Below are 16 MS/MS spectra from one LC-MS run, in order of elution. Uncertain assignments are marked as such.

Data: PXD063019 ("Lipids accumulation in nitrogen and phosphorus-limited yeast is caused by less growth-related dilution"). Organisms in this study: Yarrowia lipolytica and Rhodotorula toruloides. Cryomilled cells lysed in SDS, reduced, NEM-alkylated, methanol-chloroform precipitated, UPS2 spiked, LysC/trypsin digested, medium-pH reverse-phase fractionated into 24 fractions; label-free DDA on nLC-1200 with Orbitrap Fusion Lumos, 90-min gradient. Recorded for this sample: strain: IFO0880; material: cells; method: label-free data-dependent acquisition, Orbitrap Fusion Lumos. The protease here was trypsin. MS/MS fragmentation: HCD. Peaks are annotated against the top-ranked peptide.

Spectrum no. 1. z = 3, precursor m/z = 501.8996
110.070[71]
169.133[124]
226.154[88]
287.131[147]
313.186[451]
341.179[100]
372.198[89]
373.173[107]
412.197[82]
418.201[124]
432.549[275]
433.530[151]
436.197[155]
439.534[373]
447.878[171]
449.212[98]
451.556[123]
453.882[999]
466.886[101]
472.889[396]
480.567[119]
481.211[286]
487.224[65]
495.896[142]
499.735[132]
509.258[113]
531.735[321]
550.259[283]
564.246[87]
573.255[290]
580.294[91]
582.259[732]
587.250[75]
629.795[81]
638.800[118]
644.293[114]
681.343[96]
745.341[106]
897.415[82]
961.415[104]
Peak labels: 436.20 -> y(3), 573.26 -> y(4), 287.13 -> y(4)++, 644.29 -> y(5), 745.34 -> y(6), 373.17 -> y(6)++, 961.42 -> y(8), 481.21 -> y(8)++, 531.74 -> y(9)++, 582.26 -> y(10)++, 638.80 -> y(11)++, 453.88 -> y(12)+++, 472.89 -> y(13)+++, 341.18 -> b(4), 372.20 -> y(3)-CH4SO, 509.26 -> y(4)-CH4SO, 580.29 -> y(5)-CH4SO, 681.34 -> y(6)-CH4SO, 897.42 -> y(8)-CH4SO, 449.21 -> y(8)-CH4SO++, 499.74 -> y(9)-CH4SO++, 550.26 -> y(10)-CH4SO++, 629.80 -> y(11)-H2O++, 313.19 -> a(4), 480.57 -> parent-CH4SO+++, 495.90 -> parent-H2O+++, 110.07 -> immonium H
Rank 1: SGT[-18.0106]LTTSETAHNM[+15.9949]R, 50%; or S[-18.0106]GTLTTSETAHNM[+15.9949]R, 35%

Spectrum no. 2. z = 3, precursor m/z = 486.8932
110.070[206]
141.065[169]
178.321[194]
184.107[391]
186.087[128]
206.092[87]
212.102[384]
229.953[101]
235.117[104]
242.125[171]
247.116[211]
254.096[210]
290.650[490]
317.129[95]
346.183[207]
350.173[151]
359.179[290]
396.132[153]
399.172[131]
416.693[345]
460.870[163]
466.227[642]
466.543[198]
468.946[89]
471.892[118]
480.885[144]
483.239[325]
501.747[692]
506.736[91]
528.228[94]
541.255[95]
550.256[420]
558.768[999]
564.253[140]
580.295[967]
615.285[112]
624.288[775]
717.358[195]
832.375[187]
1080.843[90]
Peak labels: 346.18 -> y(4), 483.24 -> y(5), 242.13 -> y(5)++, 580.30 -> y(6), 290.65 -> y(6)++, 717.36 -> y(7), 359.18 -> y(7)++, 832.38 -> y(8), 416.69 -> y(8)++, 466.23 -> y(9)++, 501.75 -> y(10)++, 558.77 -> y(11)++, 624.29 -> y(12)++, 141.07 -> b(2), 212.10 -> b(3), 528.23 -> b(6), 550.26 -> y(11)-NH3++, 615.29 -> y(12)-H2O++, 184.11 -> a(3), 480.89 -> parent-H2O+++, 186.09 -> int NA, 235.12 -> int HP, 317.13 -> int AMN, 110.07 -> immonium H
Rank 1: GT[-18.0106]AMNAVDHPHGGGR, 85%

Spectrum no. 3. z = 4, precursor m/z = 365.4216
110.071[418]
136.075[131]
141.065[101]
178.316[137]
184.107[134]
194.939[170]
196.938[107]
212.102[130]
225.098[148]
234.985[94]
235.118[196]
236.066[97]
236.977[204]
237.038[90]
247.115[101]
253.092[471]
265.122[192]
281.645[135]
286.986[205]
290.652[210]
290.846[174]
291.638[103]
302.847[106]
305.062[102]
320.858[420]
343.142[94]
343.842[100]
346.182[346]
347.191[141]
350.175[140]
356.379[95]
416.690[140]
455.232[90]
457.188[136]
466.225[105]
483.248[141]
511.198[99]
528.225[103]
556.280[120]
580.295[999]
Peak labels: 346.18 -> y(4), 483.25 -> y(5), 580.30 -> y(6), 290.65 -> y(6)++, 416.69 -> y(8)++, 466.23 -> y(9)++, 141.07 -> b(2), 212.10 -> b(3), 343.14 -> b(4), 457.19 -> b(5), 528.23 -> b(6), 511.20 -> b(6)-NH3, 184.11 -> a(3), 225.10 -> int DH-CO, 235.12 -> int HP, 253.09 -> int DH, 110.07 -> immonium H
Rank 1: GT[-18.0106]AMNAVDHPHGGGR, 80%

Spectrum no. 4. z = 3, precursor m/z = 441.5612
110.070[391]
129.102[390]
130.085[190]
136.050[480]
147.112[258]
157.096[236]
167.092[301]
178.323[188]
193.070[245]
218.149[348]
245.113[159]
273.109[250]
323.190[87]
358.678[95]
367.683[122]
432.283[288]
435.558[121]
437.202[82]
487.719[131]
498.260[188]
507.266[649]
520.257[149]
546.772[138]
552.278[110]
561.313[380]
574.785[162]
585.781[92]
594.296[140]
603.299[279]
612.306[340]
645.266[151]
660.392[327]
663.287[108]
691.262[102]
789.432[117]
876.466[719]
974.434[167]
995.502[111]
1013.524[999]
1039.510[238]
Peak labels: 147.11 -> y(1), 218.15 -> y(2), 432.28 -> y(4), 561.31 -> y(5), 660.39 -> y(6), 789.43 -> y(7), 876.47 -> y(8), 1013.52 -> y(9), 507.27 -> y(9)++, 612.31 -> y(11)++, 157.10 -> b(2), 663.29 -> b(6), 130.09 -> y(1)-NH3, 995.50 -> y(9)-H2O, 498.26 -> y(9)-H2O++, 574.79 -> y(10)-H2O++, 603.30 -> y(11)-H2O++, 645.27 -> b(6)-H2O, 437.20 -> b(8)-H2O++, 974.43 -> b(9)-H2O, 487.72 -> b(9)-H2O++, 129.10 -> a(2), 435.56 -> parent-H2O+++, 110.07 -> immonium H
Rank 1: VGH[+15.9949]HSEVETLAK, 85%

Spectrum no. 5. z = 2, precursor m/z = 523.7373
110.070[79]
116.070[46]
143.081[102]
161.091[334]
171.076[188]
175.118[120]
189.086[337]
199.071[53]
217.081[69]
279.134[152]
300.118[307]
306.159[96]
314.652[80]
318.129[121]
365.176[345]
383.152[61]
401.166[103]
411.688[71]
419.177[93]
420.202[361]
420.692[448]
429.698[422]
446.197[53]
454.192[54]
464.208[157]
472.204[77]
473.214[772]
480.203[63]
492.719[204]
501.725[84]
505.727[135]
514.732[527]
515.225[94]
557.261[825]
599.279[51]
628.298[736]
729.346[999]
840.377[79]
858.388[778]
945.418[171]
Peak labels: 175.12 -> y(1), 306.16 -> y(2), 420.20 -> y(3), 557.26 -> y(4), 279.13 -> y(4)++, 628.30 -> y(5), 314.65 -> y(5)++, 729.35 -> y(6), 365.18 -> y(6)++, 858.39 -> y(7), 429.70 -> y(7)++, 945.42 -> y(8), 473.21 -> y(8)++, 189.09 -> b(2), 318.13 -> b(3), 419.18 -> b(4), 840.38 -> y(7)-H2O, 420.69 -> y(7)-H2O++, 464.21 -> y(8)-H2O++, 171.08 -> b(2)-H2O, 300.12 -> b(3)-H2O, 401.17 -> b(4)-H2O, 472.20 -> b(5)-H2O, 161.09 -> a(2), 514.73 -> parent-H2O++, 515.23 -> parent-NH3++, 199.07 -> int SE-H2O, 217.08 -> int SE, 383.15 -> int HNM, 110.07 -> immonium H
Rank 1: TSETAHNMR, 99%

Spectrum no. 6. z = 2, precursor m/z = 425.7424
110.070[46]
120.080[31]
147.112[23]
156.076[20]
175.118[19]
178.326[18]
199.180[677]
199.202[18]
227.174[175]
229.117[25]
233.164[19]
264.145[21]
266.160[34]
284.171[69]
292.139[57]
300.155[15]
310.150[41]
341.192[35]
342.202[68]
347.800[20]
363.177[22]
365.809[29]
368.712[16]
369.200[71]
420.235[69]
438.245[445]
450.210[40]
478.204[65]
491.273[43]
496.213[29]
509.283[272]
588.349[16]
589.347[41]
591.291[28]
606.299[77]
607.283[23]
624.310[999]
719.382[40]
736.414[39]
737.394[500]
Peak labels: 147.11 -> y(1), 284.17 -> y(2), 341.19 -> y(3), 438.25 -> y(4), 509.28 -> y(5), 624.31 -> y(6), 737.39 -> y(7), 369.20 -> y(7)++, 227.17 -> b(2), 342.20 -> b(3), 266.16 -> y(2)-H2O, 420.24 -> y(4)-H2O, 606.30 -> y(6)-H2O, 607.28 -> y(6)-NH3, 719.38 -> y(7)-H2O, 199.18 -> a(2), 229.12 -> int LD, 292.14 -> int PGH, 300.16 -> int LDA, 363.18 -> int APGH, 110.07 -> immonium H
Rank 1: ILDAPGHK, 85%; or LLDAPGHK, 10%

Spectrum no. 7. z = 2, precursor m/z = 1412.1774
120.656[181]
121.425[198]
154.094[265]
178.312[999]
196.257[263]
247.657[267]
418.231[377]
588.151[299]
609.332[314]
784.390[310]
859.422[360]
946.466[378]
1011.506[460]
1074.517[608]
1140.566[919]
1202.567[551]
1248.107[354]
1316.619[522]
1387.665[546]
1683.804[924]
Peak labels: 418.23 -> y(4), 859.42 -> y(8), 946.47 -> y(9), 1074.52 -> y(11), 1202.57 -> y(13), 1316.62 -> y(14), 1387.67 -> y(15), 1683.80 -> y(18), 1011.51 -> b(10), 1140.57 -> b(11), 784.39 -> y(7)-H2O, 609.33 -> b(6)-NH3
Rank 1: LLAQAEAEANEPAQANGAGASGQQQEAAK, 90%

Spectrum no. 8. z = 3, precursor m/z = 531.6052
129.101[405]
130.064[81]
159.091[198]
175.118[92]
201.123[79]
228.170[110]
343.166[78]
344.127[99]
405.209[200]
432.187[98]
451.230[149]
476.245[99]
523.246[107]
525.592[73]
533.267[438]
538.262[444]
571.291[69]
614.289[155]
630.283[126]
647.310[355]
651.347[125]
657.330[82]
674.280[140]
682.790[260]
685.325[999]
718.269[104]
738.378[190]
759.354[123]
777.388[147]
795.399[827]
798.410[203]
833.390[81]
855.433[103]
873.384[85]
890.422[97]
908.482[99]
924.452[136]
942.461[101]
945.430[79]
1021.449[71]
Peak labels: 451.23 -> y(4), 538.26 -> y(5), 651.35 -> y(6), 738.38 -> y(7), 795.40 -> y(8), 908.48 -> y(9), 614.29 -> b(5), 685.33 -> b(6), 343.17 -> b(6)++, 798.41 -> b(7), 855.43 -> b(8), 942.46 -> b(9), 129.10 -> y(1)-H2O, 777.39 -> y(8)-H2O, 924.45 -> b(9)-H2O, 657.33 -> a(6), 201.12 -> int SL, 159.09 -> immonium W
Rank 1: ERQEAAIGSLSGGW[+3.9949]K, 85%

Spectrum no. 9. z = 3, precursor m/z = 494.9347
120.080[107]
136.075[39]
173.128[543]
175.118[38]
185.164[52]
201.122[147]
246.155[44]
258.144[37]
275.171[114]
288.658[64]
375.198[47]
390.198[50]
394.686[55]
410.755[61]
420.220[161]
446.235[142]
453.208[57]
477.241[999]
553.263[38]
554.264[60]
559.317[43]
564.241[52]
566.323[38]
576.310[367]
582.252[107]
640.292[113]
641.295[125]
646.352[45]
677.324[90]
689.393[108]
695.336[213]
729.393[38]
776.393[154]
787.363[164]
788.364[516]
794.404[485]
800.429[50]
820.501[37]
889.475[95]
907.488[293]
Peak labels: 175.12 -> y(1), 420.22 -> y(4), 477.24 -> y(5), 576.31 -> y(6), 288.66 -> y(6)++, 689.39 -> y(7), 453.21 -> b(4), 582.25 -> b(5), 695.34 -> b(6), 794.40 -> b(7), 907.49 -> b(8), 564.24 -> b(5)-H2O, 677.32 -> b(6)-H2O, 776.39 -> b(7)-H2O, 889.48 -> b(8)-H2O
Rank 1: Q[+0.9840]SVHEIVLVGGSTR, 98%

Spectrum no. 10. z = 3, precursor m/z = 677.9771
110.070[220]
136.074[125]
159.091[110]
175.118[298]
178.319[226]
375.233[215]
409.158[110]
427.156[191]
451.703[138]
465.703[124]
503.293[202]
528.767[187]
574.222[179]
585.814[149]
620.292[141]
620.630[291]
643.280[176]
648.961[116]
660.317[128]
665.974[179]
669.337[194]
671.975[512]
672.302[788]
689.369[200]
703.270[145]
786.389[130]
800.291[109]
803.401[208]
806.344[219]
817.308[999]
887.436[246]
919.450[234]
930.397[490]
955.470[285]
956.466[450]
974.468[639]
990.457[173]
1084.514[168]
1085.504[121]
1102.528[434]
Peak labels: 175.12 -> y(1), 375.23 -> y(3), 503.29 -> y(4), 689.37 -> y(5), 786.39 -> y(6), 887.44 -> y(7), 974.47 -> y(8), 1102.53 -> y(9), 648.96 -> y(16)+++, 427.16 -> b(4), 574.22 -> b(5), 703.27 -> b(6), 817.31 -> b(7), 409.16 -> b(7)++, 930.40 -> b(8), 465.70 -> b(8)++, 956.47 -> y(8)-H2O, 1084.51 -> y(9)-H2O, 1085.50 -> y(9)-NH3, 800.29 -> b(7)-NH3, 671.98 -> parent-H2O+++, 672.30 -> parent-NH3+++, 110.07 -> immonium H, 159.09 -> immonium W
Rank 1: SSDHFENIQSTN[-17.0265]WQTVR, 75%

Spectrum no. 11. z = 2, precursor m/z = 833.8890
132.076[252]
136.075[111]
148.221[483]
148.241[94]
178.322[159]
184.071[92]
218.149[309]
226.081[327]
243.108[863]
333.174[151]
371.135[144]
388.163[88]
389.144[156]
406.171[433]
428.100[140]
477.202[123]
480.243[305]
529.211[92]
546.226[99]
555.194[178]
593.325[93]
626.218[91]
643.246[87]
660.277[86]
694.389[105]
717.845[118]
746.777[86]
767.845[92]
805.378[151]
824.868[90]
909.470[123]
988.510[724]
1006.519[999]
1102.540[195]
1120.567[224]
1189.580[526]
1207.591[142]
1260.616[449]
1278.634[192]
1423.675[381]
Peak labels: none made
Rank 1: no confident match

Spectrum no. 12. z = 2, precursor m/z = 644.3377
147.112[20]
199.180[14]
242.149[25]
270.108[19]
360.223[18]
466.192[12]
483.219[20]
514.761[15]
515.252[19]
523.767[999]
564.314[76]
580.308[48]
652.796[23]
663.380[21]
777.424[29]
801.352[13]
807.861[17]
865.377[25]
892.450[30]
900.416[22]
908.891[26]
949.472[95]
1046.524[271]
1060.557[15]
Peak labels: 147.11 -> y(1), 360.22 -> y(3), 564.31 -> y(5), 663.38 -> y(6), 777.42 -> y(7), 892.45 -> y(8), 949.47 -> y(9), 1046.52 -> y(10), 523.77 -> y(10)++, 580.31 -> y(11)++, 242.15 -> b(3), 514.76 -> y(10)-H2O++, 515.25 -> y(10)-NH3++, 270.11 -> int PGD, 483.22 -> int PGDNV
Rank 1: AGLPGDNVGFNVK, 99%

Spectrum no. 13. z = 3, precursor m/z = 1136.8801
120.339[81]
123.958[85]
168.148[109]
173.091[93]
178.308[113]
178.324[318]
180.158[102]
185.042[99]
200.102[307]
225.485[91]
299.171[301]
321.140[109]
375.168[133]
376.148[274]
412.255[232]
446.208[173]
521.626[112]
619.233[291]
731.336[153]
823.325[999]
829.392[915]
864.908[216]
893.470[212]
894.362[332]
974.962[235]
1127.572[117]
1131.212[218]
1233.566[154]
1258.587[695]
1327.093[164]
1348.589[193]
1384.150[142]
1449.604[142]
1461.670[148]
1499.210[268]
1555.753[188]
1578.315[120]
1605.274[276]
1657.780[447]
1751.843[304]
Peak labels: 375.17 -> y(2), 446.21 -> y(3), 1233.57 -> y(9), 1348.59 -> y(10), 1461.67 -> y(11), 731.34 -> y(11)++, 1657.78 -> y(13), 829.39 -> y(13)++, 864.91 -> y(14)++, 974.96 -> y(16)++, 1258.59 -> y(22)++, 1327.09 -> y(23)++, 1384.15 -> y(24)++, 1499.21 -> y(26)++, 1555.75 -> y(27)++, 1605.27 -> y(28)++, 200.10 -> b(2), 299.17 -> b(3), 412.26 -> b(4), 893.47 -> b(8), 1751.84 -> b(17), 1131.21 -> parent-NH3+++, 173.09 -> int TA
Rank 1: AQVIVMNHPGQIGN[+0.9840]GYAPVLDC[+125.0477]HTAHIAC[+125.0477]K, 85%

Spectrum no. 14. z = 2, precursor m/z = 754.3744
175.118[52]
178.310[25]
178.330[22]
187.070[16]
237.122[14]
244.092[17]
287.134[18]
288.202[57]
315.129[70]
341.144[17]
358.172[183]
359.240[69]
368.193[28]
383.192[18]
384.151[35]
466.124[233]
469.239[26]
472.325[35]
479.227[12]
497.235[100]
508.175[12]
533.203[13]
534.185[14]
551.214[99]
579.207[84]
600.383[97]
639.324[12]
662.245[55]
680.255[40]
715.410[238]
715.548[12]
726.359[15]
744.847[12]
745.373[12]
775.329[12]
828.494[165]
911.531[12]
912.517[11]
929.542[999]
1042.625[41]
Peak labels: 175.12 -> y(1), 288.20 -> y(2), 359.24 -> y(3), 472.33 -> y(4), 600.38 -> y(5), 715.41 -> y(6), 828.49 -> y(7), 929.54 -> y(8), 1042.63 -> y(9), 315.13 -> b(4), 466.12 -> b(5), 579.21 -> b(6), 680.26 -> b(7), 911.53 -> y(8)-H2O, 912.52 -> y(8)-NH3, 662.25 -> b(7)-H2O, 775.33 -> b(8)-H2O, 287.13 -> a(4), 551.21 -> a(6), 745.37 -> parent-H2O++, 187.07 -> int GE, 244.09 -> int DQ
Rank 1: AGGEC[+47.9847]ITLDQLALR, 90%

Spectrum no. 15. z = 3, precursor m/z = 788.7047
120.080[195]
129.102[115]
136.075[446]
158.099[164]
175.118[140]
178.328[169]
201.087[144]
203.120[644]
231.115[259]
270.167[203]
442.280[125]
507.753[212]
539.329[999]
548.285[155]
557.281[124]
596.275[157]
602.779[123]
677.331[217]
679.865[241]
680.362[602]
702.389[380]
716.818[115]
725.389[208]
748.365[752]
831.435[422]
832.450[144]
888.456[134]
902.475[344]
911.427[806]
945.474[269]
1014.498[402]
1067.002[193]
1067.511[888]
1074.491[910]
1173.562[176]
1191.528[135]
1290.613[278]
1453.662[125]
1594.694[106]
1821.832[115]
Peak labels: 175.12 -> y(1), 442.28 -> y(4), 539.33 -> y(5), 270.17 -> y(5)++, 702.39 -> y(6), 831.44 -> y(7), 902.48 -> y(8), 1067.00 -> y(18)++, 231.12 -> b(2), 203.12 -> a(2), 120.08 -> immonium F, 136.08 -> immonium Y, 1067.51 -> y(18)++ iso1
Rank 1: MVPSKPMC[+125.0477]VESFAEYPPLGR picked at isotope +1, 90%

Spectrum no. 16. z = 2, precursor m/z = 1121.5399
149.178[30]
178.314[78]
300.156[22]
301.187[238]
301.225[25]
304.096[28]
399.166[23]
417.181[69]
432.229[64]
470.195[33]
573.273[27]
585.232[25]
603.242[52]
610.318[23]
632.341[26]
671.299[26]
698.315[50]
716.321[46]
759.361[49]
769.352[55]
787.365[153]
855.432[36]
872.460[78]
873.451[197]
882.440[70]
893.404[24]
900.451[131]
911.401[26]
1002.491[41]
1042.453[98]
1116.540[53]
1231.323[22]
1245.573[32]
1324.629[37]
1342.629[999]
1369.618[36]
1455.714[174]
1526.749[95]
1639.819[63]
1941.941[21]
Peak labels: 301.19 -> y(3), 432.23 -> y(4), 632.34 -> y(6), 873.45 -> y(9), 1002.49 -> y(10), 1116.54 -> y(11), 1245.57 -> y(12), 399.17 -> b(3), 585.23 -> b(5), 698.32 -> b(6), 769.35 -> b(7), 882.44 -> b(8), 759.36 -> y(8)-NH3, 855.43 -> y(9)-H2O, 671.30 -> y(13)-NH3++, 300.16 -> int LGE, 573.27 -> int PGSSIM
Rank 1: C[+125.0477]GLGELALP[+15.9949]ENEPGSSIMPGK picked at isotope +2, 70%